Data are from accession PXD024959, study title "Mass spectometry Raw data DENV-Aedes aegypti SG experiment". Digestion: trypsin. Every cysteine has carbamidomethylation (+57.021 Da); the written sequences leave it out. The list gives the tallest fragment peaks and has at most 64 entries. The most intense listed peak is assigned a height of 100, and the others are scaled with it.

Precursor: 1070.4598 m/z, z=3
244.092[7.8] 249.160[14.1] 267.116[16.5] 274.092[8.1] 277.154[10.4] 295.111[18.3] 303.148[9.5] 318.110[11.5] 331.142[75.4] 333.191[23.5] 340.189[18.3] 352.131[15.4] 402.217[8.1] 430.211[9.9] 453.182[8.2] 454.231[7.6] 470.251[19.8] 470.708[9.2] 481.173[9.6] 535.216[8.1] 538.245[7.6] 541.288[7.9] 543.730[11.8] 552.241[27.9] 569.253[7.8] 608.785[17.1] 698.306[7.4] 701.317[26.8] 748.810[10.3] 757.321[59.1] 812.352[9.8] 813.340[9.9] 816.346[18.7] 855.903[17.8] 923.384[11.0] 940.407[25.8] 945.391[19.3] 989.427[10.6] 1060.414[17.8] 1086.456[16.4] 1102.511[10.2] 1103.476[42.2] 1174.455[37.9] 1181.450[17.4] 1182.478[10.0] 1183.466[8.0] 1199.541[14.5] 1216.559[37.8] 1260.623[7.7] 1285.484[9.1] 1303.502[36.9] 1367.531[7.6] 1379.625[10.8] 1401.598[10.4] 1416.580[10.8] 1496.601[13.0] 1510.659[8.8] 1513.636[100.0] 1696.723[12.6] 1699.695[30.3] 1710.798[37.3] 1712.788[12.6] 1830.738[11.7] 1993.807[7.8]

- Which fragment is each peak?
  int. NE 244.092 | int. YI-28 249.160 | int. YM-28 267.116 | int. YI 277.154 | int. YM 295.111 | int. MGE 318.110 | y2 333.191 | int. EPL 340.189 | int. YMG 352.131 | int. PLEN 454.231 | y3 470.251 | b8^2+ 470.708 | int. YMGE 481.173 | y4 541.288 | b9-17^2+ 543.730 | b9^2+ 552.241 | int. PLEND 569.253 | b10^2+ 608.785 | int. PKNEND 698.306 | y5 701.317 | y12-17^2+ 748.810 | y12^2+ 757.321 | b7 812.352 | y6 816.346 | b8-17 923.384 | b8 940.407 | y7 945.391 | y8 1060.414 | b9-17 1086.456 | b9 1103.476 | y9 1174.455 | b10-17 1199.541 | b10 1216.559 | y10-18 1285.484 | y10 1303.502 | b11 1379.625 | y11 1416.580 | y12-17 1496.601 | b12 1510.659 | y12 1513.636 | b14 1696.723 | y14 1699.695 | y15 1830.738 | y16 1993.807

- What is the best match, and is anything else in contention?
  NPKNENDQYIYMGEPLENDEDCAHWK 99%

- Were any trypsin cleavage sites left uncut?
  Yes; the enzyme missed 1, after K3.